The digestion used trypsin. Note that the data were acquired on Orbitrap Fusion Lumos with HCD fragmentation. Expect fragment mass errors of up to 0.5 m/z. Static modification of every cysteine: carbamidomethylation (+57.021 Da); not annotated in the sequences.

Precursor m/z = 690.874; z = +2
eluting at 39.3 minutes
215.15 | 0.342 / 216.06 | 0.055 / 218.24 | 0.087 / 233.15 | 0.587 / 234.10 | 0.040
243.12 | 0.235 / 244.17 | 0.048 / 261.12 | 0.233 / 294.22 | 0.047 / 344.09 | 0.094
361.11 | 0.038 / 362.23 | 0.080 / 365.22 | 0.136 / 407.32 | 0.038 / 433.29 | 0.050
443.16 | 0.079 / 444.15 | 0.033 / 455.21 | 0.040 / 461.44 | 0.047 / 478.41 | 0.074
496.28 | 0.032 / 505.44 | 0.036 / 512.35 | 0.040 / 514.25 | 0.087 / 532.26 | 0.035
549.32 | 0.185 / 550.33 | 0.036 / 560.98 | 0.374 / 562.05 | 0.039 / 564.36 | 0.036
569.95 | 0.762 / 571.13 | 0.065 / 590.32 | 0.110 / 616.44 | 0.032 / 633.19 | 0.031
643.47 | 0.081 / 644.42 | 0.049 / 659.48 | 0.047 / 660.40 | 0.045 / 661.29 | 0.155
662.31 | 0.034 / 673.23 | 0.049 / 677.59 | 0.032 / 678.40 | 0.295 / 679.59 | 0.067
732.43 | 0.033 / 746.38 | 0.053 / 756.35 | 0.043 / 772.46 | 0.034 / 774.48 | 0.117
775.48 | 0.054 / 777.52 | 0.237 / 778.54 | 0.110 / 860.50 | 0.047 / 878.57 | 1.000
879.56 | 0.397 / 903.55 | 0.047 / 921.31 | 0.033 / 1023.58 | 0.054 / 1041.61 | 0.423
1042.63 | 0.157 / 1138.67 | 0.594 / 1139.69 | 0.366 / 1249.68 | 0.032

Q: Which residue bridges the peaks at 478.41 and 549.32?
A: The gap amounts to 70.91; the matching residue is alanine (A) at residue mass 71.04.

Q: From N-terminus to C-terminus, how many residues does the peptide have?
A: Length: 12 residues.

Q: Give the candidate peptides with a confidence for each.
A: IEPYTVEALFAK
Probability correct: 0.99

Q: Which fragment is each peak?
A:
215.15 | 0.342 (a2) / 216.06 | 0.055 (?) / 218.24 | 0.087 (y2) / 233.15 | 0.587 (?) / 234.10 | 0.040 (?)
243.12 | 0.235 (b2) / 244.17 | 0.048 (?) / 261.12 | 0.233 (?) / 294.22 | 0.047 (?) / 344.09 | 0.094 (?)
361.11 | 0.038 (?) / 362.23 | 0.080 (?) / 365.22 | 0.136 (y3) / 407.32 | 0.038 (?) / 433.29 | 0.050 (?)
443.16 | 0.079 (?) / 444.15 | 0.033 (?) / 455.21 | 0.040 (?) / 461.44 | 0.047 (?) / 478.41 | 0.074 (y4)
496.28 | 0.032 (?) / 505.44 | 0.036 (?) / 512.35 | 0.040 (?) / 514.25 | 0.087 (?) / 532.26 | 0.035 (y5-NH3)
549.32 | 0.185 (y5) / 550.33 | 0.036 (y5 M+1) / 560.98 | 0.374 (y10-H2O^2+) / 562.05 | 0.039 (?) / 564.36 | 0.036 (?)
569.95 | 0.762 (y10^2+) / 571.13 | 0.065 (?) / 590.32 | 0.110 (?) / 616.44 | 0.032 (?) / 633.19 | 0.031 (?)
643.47 | 0.081 (?) / 644.42 | 0.049 (?) / 659.48 | 0.047 (?) / 660.40 | 0.045 (?) / 661.29 | 0.155 (?)
662.31 | 0.034 (?) / 673.23 | 0.049 (?) / 677.59 | 0.032 (?) / 678.40 | 0.295 (y6) / 679.59 | 0.067 (y6 M+1)
732.43 | 0.033 (?) / 746.38 | 0.053 (?) / 756.35 | 0.043 (?) / 772.46 | 0.034 (?) / 774.48 | 0.117 (?)
775.48 | 0.054 (?) / 777.52 | 0.237 (y7) / 778.54 | 0.110 (y7 M+1) / 860.50 | 0.047 (y8-H2O) / 878.57 | 1.000 (y8)
879.56 | 0.397 (y8 M+1) / 903.55 | 0.047 (b8) / 921.31 | 0.033 (?) / 1023.58 | 0.054 (y9-H2O) / 1041.61 | 0.423 (y9)
1042.63 | 0.157 (y9 M+1) / 1138.67 | 0.594 (y10) / 1139.69 | 0.366 (y10 M+1) / 1249.68 | 0.032 (y11-H2O)

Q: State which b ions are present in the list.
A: b2 and b8.

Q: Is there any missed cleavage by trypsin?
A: None present.

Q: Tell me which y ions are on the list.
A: y2, y3, y4, y5, y6, y7, y8, y9 and y10.

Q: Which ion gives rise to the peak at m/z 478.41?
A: The peak at m/z 478.41 comes from y4, that is, the last 4 residues (LFAK), charge 1+.